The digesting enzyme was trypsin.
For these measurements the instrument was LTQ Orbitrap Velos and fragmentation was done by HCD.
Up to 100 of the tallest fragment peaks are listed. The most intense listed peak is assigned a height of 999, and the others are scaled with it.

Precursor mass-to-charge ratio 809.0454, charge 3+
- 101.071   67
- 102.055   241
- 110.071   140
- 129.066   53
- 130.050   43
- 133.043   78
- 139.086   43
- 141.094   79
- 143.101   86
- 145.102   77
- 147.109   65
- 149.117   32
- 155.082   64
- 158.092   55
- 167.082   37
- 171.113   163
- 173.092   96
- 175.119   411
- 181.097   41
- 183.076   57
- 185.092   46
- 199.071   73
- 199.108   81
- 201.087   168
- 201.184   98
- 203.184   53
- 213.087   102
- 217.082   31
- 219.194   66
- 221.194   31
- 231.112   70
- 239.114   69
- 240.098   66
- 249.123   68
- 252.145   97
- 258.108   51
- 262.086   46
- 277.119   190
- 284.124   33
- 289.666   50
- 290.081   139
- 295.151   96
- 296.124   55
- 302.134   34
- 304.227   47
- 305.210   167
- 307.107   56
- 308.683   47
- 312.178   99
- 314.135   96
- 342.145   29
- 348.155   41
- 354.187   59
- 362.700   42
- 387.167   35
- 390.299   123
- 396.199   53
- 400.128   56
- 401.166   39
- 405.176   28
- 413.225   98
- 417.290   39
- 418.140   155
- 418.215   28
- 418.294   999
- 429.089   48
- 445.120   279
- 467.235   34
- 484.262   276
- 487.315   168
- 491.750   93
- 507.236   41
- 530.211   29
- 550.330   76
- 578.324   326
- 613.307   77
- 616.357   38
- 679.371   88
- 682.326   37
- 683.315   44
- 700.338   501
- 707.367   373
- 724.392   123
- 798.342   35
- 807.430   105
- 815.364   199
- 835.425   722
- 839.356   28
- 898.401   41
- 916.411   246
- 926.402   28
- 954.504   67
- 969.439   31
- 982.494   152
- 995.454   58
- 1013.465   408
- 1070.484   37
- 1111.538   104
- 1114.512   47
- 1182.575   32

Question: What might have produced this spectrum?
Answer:
1. [iTRAQ8plex]-IC[Carbamidomethyl]EQFEAETPTDSEATHR (prob. 0.99)

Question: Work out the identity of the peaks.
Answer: 175.12: y1 | 312.18: y2 | 413.23: y3 | 484.26: y4 | 613.31: y5 | 700.34: y6 | 815.36: y7 | 916.41: y8 | 1013.47: y9 | 507.24: y9^2 | 1114.51: y10 | 418.29: b1 | 578.32: b2 | 707.37: b3 | 835.43: b4 | 982.49: b5 | 1111.54: b6 | 1182.58: b7 | 158.09: y1-17 | 295.15: y2-17 | 396.20: y3-17 | 467.24: y4-17 | 682.33: y6-18 | 683.32: y6-17 | 798.34: y7-17 | 898.40: y8-18 | 995.45: y9-18 | 390.30: a1 | 550.33: a2 | 679.37: a3 | 807.43: a4 | 954.50: a5 | 155.08: AT-18 internal | 171.11: TP-28 internal | 173.09: AT internal | 181.10: TP-18 internal | 183.08: EA-18 internal | 199.07: TD-18 internal | 199.11: TP internal | 201.09: EA internal | 217.08: TD internal | 239.11: TH internal | 240.10: EQ-18 internal | 249.12: FE-28 internal | 258.11: EQ internal | 262.09: C[Carbamidomethyl]E-28 internal | 277.12: FE internal | 284.12: AET-18 internal | 290.08: C[Carbamidomethyl]E internal | 296.12: PTD-18 internal | 302.13: AET internal | 314.14: PTD internal | 348.16: FEA internal | 387.17: EQF-18 internal | 400.13: C[Carbamidomethyl]EQ-18 internal | 401.17: PTDS internal | 405.18: EQF internal | 418.14: C[Carbamidomethyl]EQ internal | 530.21: PTDSE internal | 101.07: imm(Q) | 102.06: imm(E) | 110.07: imm(H) | 133.04: imm(C(cam)) | 305.21: cleaved tag